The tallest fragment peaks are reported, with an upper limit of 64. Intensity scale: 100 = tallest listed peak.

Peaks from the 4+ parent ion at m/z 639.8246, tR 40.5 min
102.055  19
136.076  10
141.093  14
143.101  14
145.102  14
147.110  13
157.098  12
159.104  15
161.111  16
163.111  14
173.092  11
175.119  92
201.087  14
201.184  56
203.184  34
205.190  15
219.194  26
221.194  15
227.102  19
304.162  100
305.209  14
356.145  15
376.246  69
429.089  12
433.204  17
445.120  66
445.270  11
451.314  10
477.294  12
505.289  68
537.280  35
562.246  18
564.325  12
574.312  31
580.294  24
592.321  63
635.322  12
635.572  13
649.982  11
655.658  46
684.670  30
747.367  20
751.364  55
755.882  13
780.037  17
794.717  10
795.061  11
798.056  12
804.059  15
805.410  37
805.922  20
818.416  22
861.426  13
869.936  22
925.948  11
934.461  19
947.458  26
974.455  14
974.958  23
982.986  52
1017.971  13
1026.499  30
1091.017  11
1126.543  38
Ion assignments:
175.119,y1 +R
304.162,y2 +E
433.204,y3 +E
562.246,y4 +E
755.882,y9(2+)
805.410,y10(2+) +V
537.280,y10(3+)
869.936,y11(2+) +E
580.294,y11(3+)
934.461,y12(2+) +E
982.986,y13(2+) +P
655.658,y13(3+)
1026.499,y14(2+) +S
684.670,y14(3+)
1091.017,y15(2+) +E
376.246,b1 +[+304.2054]-A
505.289,b2 +E
592.321,b3 +S
818.416,b5 +PE
947.458,b6 +E
794.717,b15(3+)
747.367,y9-NH3(2+)
861.426,y11-NH3(2+)
925.948,y12-NH3(2+)
974.455,y13-NH3(2+)
1017.971,y14-NH3(2+)
574.312,b3-H2O
477.294,a2
564.325,a3
635.322,parent-H2O(4+)
635.572,parent-NH3(4+)
227.102,int PE
356.145,int PEE
102.055,immonium E
305.209,cleaved tag
795.061,b15(3+) 13C
805.922,y10(2+) 13C
974.958,y13-NH3(2+) 13C
Best hit: [+304.2054]-AESPEEVAC[+57.0215]RK[+304.2054]EEEER (confidence 0.99)
Share of listed intensity explained: 67%; Backbone bonds with an ion: 11 of 15; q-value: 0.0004; Residues the ladder does not order: A8-E12

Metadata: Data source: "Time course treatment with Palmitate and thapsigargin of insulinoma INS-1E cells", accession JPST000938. The sample analysed here came from Rattus rattus. Sample details: material: INS-1E insulinoma cells; strain: INS-1E. Cleaved with trypsin. For these measurements the instrument was LTQ Orbitrap Velos and fragmentation was done by HCD.